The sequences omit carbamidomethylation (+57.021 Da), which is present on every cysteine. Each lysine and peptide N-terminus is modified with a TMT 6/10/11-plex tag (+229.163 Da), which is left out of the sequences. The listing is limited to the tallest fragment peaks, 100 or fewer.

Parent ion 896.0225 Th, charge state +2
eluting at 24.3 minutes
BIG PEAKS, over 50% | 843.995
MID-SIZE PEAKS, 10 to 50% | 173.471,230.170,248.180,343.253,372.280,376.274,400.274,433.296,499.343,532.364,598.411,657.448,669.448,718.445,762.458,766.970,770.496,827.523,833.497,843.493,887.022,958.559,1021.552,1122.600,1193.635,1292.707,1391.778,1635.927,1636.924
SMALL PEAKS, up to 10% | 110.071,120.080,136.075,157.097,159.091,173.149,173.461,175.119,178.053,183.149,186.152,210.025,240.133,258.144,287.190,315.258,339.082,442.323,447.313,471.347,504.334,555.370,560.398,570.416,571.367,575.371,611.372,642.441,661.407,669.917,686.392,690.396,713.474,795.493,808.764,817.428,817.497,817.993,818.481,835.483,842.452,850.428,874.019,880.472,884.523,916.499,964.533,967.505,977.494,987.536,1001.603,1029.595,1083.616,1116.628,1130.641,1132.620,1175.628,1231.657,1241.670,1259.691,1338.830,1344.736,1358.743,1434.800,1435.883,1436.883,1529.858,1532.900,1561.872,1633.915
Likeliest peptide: GIVVATGMATEVGK (99%)
Mods: only the fixed ones | Formula: C73[13C]8H141N17[15N]2O23S | Calculated monoisotopic mass: 1790.0378 Da | Share of listed intensity explained: 49% | Bond coverage: 13 of 13 | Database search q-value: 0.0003
What each peak is: y1 (376.274); y2 (433.296); y3 (532.364); y4 (661.407); y5 (762.458); y6 (833.497); y7 (964.533); y8 (1021.552); y9 (1122.600); y10 (1193.635); y11 (1292.707); y12 (1391.778); b1 (287.190); b2 (400.274); b3 (499.343); b4 (598.411); b5 (669.448); b6 (770.496); b7 (827.523); b8 (958.559); b9 (1029.595); b10 (1130.641); b11 (1259.691); b12 (1358.743); y10-H2O (1175.628); b11-H2O (1241.670); a2 (372.280); a3 (471.347); a4 (570.416); a9 (1001.603); precursor-H2O++ (887.022); VG internal (157.097); whole tag (230.170)

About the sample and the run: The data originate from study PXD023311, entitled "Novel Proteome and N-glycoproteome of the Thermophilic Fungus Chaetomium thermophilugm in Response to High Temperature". The sample originates from Thermochaetoides thermophila. Recorded for this sample: strain: CGMCC 3.17990; material: mycelium; medium: CCM medium; time: 3 days growth; temperature: 30, 50 and 55 °C mixed in one TMT set; fraction: 13. Protein cleavage by trypsin. Instrument: Q Exactive Plus, HCD.